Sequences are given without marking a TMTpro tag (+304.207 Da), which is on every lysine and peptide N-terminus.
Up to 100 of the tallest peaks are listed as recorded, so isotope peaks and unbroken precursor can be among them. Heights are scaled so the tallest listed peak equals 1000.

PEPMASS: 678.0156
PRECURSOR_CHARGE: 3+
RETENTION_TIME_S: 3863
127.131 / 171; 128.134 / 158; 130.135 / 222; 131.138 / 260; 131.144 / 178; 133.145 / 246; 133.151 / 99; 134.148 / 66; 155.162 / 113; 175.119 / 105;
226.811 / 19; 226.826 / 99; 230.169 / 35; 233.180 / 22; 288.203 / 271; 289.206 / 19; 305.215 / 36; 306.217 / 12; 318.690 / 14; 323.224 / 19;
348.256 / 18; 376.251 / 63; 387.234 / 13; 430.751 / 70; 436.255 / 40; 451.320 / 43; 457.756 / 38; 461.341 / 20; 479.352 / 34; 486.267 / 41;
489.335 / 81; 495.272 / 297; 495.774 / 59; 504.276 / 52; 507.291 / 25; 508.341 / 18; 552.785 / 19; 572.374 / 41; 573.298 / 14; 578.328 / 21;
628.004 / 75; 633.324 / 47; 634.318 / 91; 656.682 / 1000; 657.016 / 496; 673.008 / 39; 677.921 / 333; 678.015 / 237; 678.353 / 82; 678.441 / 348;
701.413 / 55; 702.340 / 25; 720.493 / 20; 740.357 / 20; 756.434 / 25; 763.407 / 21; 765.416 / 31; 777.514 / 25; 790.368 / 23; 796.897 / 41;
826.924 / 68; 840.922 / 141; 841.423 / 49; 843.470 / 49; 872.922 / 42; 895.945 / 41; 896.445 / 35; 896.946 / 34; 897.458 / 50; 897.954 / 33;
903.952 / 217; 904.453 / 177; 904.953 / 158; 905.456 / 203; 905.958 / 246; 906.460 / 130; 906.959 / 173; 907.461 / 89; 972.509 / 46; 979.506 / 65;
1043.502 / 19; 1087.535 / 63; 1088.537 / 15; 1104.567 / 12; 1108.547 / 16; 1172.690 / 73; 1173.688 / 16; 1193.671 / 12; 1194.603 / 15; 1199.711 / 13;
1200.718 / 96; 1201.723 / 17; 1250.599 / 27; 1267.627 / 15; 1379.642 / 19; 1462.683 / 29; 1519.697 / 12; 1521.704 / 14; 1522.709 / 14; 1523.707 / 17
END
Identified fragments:
127.131 → reporter
128.134 → reporter
130.135 → reporter
131.138 → reporter
131.144 → reporter
133.145 → reporter
133.151 → reporter
134.148 → reporter
175.119 → y1
288.203 → y2
289.206 → y2 iso1
305.215 → cleaved tag
306.217 → cleaved tag iso1
348.256 → a1
376.251 → b1
387.234 → y6++
430.751 → y7++
461.341 → a2
486.267 → y4-H2O
489.335 → b2
495.272 → y8++
495.774 → y8++ iso1
504.276 → y4
552.785 → y9++
572.374 → b3-CH4SO
634.318 → y10++
656.682 → parent-CH4SO+++
657.016 → parent-CH4SO+++ iso1
678.015 → parent+++
678.353 → parent+++ iso1
701.413 → b4-CH4SO
756.434 → y6-NH3
765.416 → b4
843.470 → y7-NH3
872.922 → b12++
972.509 → y8-NH3
979.506 → b6-CH4SO
1043.502 → b6
1087.535 → y9-NH3
1088.537 → y9-NH3 iso1
1104.567 → y9
1108.547 → b7-CH4SO
1250.599 → y10-NH3
1267.627 → y10
1379.642 → y11-NH3
Candidates, best first:
* ALM[+15.9949]EYDESLRSELR | 99%
PTMs: oxidation on M3 | Calculated monoisotopic mass: 2031.0267 Da | Precursor error: -0.9 ppm | Backbone bonds with an ion: 10 of 13 | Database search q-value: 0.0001 | Observed mass: 2031.025 Da | Order taken from the database: M3-E4, L9-R10, S11-E12

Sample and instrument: Digestion protease: trypsin. The experiment used Orbitrap Fusion Lumos as its mass spectrometer.